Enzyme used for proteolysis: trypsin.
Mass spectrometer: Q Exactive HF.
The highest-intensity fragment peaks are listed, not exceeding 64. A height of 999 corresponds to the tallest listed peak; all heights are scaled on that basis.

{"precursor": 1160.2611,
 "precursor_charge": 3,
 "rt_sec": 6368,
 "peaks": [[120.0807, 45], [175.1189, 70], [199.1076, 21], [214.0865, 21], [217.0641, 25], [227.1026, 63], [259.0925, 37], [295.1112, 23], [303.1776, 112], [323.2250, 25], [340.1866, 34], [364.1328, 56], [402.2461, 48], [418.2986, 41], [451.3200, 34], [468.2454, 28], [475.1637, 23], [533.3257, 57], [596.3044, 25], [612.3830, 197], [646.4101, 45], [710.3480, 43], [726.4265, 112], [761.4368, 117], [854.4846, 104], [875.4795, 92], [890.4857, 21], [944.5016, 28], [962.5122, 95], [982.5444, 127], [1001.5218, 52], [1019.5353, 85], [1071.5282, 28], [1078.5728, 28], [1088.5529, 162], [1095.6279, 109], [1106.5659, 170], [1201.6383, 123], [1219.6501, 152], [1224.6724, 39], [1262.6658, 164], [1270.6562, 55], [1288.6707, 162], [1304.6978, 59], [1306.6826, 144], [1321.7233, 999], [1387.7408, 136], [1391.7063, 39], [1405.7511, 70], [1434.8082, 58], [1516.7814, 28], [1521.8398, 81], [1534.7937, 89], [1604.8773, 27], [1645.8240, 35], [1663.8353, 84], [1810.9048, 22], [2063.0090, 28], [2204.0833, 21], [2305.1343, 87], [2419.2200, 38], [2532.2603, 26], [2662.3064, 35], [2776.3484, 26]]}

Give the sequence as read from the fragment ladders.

The precursor's neutral mass is 3477.761 Da, given m/z 1160.2611 and charge 3+.

y ladder, starting at 19.018 for water plus a proton, read from the C-terminus:
y1 175.1189: +156.1011 = R
y2 303.1776: +128.0587 = Q
y3 402.2461: +99.0685 = V
y5 612.3830: +210.1369 = possibly L/I + P
y6 726.4265: +114.0435 = N
y7 854.4846: +128.0581 = Q
y8 982.5444: +128.0598 = Q
y9 1095.6279: +113.0835 = L/I
y10 1224.6724: +129.0445 = E
y11 1321.7233: +97.0509 = P
y12 1434.8082: +113.0849 = L/I
y13 1521.8398: +87.0316 = S
What remains between the final y ion and the whole peptide (MH+)? 1956.93 = a gap (residues unknown)

In the b series, reading runs from the N-terminus and begins at a proton (1.007):
b1 418.2986: +417.2913 = L/I with the terminal +304.21
b2 533.3257: +115.0271 = D
b3 646.4101: +113.0844 = L/I
b4 761.4368: +115.0267 = D
b5 875.4795: +114.0427 = N
b6 962.5122: +87.0327 = S
b7 1019.5353: +57.0231 = G
b8 1106.5659: +87.0306 = S
b9 1219.6501: +113.0842 = L/I
b10 1306.6826: +87.0325 = S
b11 1405.7511: +99.0685 = V
b12 1534.7937: +129.0426 = E
b13 1663.8353: +129.0416 = E
b14 1810.9048: +147.0695 = F

Across the two ladders, b 1810.9048 to the complement of y 1521.8398: 147.03 = M(+15.99)

So far the sequence reads [TMTpro]-LDLDNSGSLSVEEFM[Oxidation]SLPELQQN[210.1369]VQR, with masses in place of the unread parts. I and L are not distinguished.

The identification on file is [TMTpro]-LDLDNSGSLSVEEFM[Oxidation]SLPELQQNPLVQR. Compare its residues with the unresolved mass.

Gap 210.1369 -> PL (210.137)
Peptide mass: 3477.762 Da (calculated).

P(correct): 99%
Marked peaks:
y11 1321.72
y5 612.38
b8 1106.57
b8-18 1088.55
b10-18 1288.67
b9 1219.65
b10 1306.68
b11-18 1387.74
y8 982.54
b9-18 1201.64
b4 761.44
y2 303.18
y6 726.43
y9 1095.63
y7 854.48
b6 962.51
b5 875.48
b12 1534.79
b7 1019.54
b13 1663.84
y13 1521.84
y1 175.12
b11 1405.75
internal-PE 227.10
y11-17 1304.70
y12 1434.81
b2 533.33
b7-18 1001.52
y3 402.25
imm(F) 120.08
b3 646.41
internal-PELQQN 710.35
b1 418.30
y10 1224.67
internal-EE 259.09
b13-18 1645.82
internal-LPE 340.19
a8 1078.57
internal-PELQ 468.25
b6-18 944.50
b12-18 1516.78
y14-64 1604.88
internal-PELQQ 596.30
internal-FM[Oxidation] 295.11
b14 1810.90
internal-PE-28 199.11